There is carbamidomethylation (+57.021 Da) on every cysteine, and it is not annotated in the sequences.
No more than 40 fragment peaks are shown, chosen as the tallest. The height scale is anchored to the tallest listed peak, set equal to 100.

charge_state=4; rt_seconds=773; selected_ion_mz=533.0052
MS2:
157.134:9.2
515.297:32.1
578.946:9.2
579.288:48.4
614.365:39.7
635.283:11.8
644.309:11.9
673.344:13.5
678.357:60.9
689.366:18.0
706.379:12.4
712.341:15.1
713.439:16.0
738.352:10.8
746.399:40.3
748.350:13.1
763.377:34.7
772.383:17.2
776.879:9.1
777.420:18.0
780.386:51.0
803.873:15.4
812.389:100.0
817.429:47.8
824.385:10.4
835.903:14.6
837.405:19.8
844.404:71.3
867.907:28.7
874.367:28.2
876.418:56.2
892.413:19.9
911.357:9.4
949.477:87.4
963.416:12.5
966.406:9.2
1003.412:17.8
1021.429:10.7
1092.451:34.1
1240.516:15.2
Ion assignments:
579.288	y4
678.357	y5 +V
777.420	y6 +V
844.404	y13++
515.297	y4-CH4SO
614.365	y5-CH4SO
812.389	y13-CH4SO++
780.386	b7-H2O
157.134	a2
ID: LAEQAERYDEM[Oxidation]VVEM[Oxidation]RK, probability 90%
Modified residues: oxidation on M11 and oxidation on M15; Theoretical neutral mass: 2127.9929 Da; Precursor mass error: -0.6 ppm; Intensity explained: 39%; Backbone bonds with an ion: 4 of 16; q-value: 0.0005; Order taken from the database: L1-Q4, A5-M11, E14-K17

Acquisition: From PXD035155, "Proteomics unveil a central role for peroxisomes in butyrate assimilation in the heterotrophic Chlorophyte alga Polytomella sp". Material from Polytomella sp. SAG 198.80 was analysed. Sample details: strain: SAG 198.80; material: cells; medium: HBP medium with butyrate (1 gC/L); time: exponential growth phase. Digest: trypsin. Mass spectrometer: Q Exactive HF.